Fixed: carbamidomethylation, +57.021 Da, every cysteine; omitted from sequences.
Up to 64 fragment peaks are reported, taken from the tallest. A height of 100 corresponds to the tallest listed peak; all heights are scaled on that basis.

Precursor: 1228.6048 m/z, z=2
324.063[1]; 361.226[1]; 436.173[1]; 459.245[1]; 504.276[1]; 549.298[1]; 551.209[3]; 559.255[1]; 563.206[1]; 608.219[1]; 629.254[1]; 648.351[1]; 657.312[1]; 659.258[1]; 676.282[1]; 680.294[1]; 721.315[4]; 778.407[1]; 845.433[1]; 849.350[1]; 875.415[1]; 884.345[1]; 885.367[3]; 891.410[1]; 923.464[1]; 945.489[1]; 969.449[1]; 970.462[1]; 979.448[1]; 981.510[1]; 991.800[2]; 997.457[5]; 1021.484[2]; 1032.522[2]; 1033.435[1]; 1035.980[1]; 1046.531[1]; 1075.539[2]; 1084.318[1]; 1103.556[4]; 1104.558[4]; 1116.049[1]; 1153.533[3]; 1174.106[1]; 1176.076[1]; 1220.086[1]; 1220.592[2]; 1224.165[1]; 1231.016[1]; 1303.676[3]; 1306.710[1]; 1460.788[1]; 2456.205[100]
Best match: YSGQDGLYIGVSLASPAEVTSSVR (confidence 0.90)
Monoisotopic mass: 2455.2231 Da; Error: -11.4 ppm; Share of listed intensity explained: 76%; Cleavages seen: 12 of 23; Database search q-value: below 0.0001; Protein: GATA binding protein 6 (GATA6, F1N1M2); Protein positions: 560-583; Neutral mass: 2455.195 Da
Fragment assignments:
324.063[1] = unassigned; 361.226[1] = y3; 436.173[1] = b4; 459.245[1] = unassigned; 504.276[1] = unassigned; 549.298[1] = y5; 551.209[3] = b5; 559.255[1] = unassigned; 563.206[1] = unassigned; 608.219[1] = b6; 629.254[1] = unassigned; 648.351[1] = y6; 657.312[1] = unassigned; 659.258[1] = unassigned; 676.282[1] = unassigned; 680.294[1] = unassigned; 721.315[4] = b7; 778.407[1] = y16-NH3²⁺; 845.433[1] = unassigned; 849.350[1] = unassigned; 875.415[1] = unassigned; 884.345[1] = unassigned; 885.367[3] = unassigned; 891.410[1] = unassigned; 923.464[1] = unassigned; 945.489[1] = y9; 969.449[1] = unassigned; 970.462[1] = unassigned; 979.448[1] = b9-H2O; 981.510[1] = unassigned; 991.800[2] = unassigned; 997.457[5] = b9; 1021.484[2] = unassigned; 1032.522[2] = y10; 1033.435[1] = unassigned; 1035.980[1] = unassigned; 1046.531[1] = unassigned; 1075.539[2] = unassigned; 1084.318[1] = unassigned; 1103.556[4] = y11; 1104.558[4] = y11 M+1; 1116.049[1] = unassigned; 1153.533[3] = b11; 1174.106[1] = unassigned; 1176.076[1] = unassigned; 1220.086[1] = p-NH3²⁺; 1220.592[2] = p-NH3²⁺ M+1; 1224.165[1] = unassigned; 1231.016[1] = unassigned; 1303.676[3] = y13; 1306.710[1] = unassigned; 1460.788[1] = unassigned; 2456.205[100] = p

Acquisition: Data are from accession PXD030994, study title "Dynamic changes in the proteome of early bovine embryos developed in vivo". Species of origin: Bos taurus. Sample conditions: strain: Holstein (donor dams); material: pooled embryos; setting: developed in vivo; time: blastocyst. Digested with trypsin. Note that the instrument was timsTOF Pro.